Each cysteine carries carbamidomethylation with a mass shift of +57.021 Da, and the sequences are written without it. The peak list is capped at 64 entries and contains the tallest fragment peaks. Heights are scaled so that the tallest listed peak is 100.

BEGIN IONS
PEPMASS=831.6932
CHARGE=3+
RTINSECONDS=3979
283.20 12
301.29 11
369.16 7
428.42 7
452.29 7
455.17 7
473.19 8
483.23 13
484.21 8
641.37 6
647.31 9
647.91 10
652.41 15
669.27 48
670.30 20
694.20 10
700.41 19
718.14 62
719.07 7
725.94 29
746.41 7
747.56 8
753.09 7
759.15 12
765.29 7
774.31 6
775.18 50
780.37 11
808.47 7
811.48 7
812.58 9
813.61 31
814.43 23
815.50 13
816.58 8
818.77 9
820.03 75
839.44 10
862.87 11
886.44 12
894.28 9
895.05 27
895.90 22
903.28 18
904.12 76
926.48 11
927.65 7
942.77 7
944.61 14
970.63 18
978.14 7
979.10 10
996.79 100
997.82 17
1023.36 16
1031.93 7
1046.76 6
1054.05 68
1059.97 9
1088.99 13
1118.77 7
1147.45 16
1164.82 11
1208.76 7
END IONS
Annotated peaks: 700.41 y5, 944.61 y7, 1208.76 y9, 669.27 y10++, 718.14 y11++, 904.12 y14++, 996.79 y15++, 1054.05 y16++, 1118.77 y17++, 1147.45 y18++, 765.29 y18+++, 694.20 b12++, 895.05 y14-H2O++, 483.23 b5-H2O, 775.18 y12++ or b13++, 815.50 y6 or b7, 926.48 b8-H2O or y7-H2O
Candidate sequences:
* EAGENWQEN[Deamidated]PETYEDSFYKR (35%)
* EAGENWQ[Deamidated]ENPETYEDSFYKR (30%)
* EAGEN[Deamidated]WQENPETYEDSFYKR (15%)
* EAGENWQENPETYEDSFYKR via the M+1 peak (10%)
Neutral mass: 2492.058 Da

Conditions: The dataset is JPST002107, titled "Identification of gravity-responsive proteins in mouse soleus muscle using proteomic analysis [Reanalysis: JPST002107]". The sample analysed here came from Mus musculus. The proteins underwent trypsin digestion. Acquisition: CID on LTQ Orbitrap Elite. Fragments were measured at unit resolution, so match them within 0.5 m/z.